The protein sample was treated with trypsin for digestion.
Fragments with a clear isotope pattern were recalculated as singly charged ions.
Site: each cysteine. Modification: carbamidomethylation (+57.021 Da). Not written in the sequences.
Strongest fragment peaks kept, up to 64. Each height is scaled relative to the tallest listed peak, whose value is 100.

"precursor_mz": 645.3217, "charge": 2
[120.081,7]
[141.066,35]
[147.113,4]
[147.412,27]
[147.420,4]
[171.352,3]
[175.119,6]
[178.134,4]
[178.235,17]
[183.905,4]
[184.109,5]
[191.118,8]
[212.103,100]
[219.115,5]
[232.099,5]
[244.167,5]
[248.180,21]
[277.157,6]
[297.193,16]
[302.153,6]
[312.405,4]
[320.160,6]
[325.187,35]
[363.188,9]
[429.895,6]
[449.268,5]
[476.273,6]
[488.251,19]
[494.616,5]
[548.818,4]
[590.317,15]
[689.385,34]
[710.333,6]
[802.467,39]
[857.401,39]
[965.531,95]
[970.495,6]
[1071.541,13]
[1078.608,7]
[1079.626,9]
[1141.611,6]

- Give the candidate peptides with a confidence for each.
  AFTLFCDFLR
ID confidence: confident

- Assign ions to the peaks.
  - 175.12: y1
- 710.33: y5
- 857.40: y6
- 970.50: y7
- 1071.54: y8
- 219.12: b2
- 320.16: b3
- 302.15: b3-H2O
- 191.12: a2
- 120.08: imm(F)

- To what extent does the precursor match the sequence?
  Error +1.1 ppm vs. calculated m/z 645.3210.